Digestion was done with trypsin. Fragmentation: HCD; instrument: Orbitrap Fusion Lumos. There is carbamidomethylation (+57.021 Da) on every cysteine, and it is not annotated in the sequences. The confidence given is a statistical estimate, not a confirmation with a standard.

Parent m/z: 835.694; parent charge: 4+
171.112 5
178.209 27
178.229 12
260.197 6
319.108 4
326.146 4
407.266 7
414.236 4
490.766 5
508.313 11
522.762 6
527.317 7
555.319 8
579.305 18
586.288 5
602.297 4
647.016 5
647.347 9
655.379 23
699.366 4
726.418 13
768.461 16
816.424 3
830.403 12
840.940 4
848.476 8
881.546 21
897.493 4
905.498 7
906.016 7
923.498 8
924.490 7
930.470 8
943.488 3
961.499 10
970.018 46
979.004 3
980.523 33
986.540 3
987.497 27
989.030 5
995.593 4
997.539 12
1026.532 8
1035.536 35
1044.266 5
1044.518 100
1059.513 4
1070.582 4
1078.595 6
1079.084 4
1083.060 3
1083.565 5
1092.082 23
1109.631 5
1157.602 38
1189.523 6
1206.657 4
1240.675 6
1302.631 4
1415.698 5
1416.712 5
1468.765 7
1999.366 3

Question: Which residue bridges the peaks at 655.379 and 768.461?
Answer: That is a gap of 113.082, so it matches leucine or isoleucine (L/I) (residue mass 113.084).

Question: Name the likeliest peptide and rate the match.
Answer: VADKIQLINNMLDKVNEMIIGGGM(+15.99)AFTFLK (99%)

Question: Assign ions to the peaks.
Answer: b2 (171.112); y2 (260.197); internal-GGGM(+15.99) (319.108); y3 (407.266); b4 (414.236); y10-CH4SO++ (490.766); y4 (508.313); y10++ (522.762); b5 (527.317); b10++ (555.319); y11++ (579.305); b17+++ (647.016); b17+++ isotope (647.347); b6 (655.379); y6 (726.418); b7 (768.461); b15++ (848.476); b8 (881.546); b16++ (905.498); y9-CH4SO (923.498); y8 (930.470); b17-NH3++ (961.499); b17++ (970.018); y10-CH4SO (980.523); y9 (987.497); b9 (995.593); b18-H2O++ (1026.532); b18++ (1035.536); y10 (1044.518); b19-NH3++ (1083.565); b19++ (1092.082); b10 (1109.631); y11 (1157.602); b11 (1240.675)

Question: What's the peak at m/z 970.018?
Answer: Ion b17++ is the peak at m/z 970.018: the first 17 residues (VADKIQLINNMLDKVNE), charge 2+.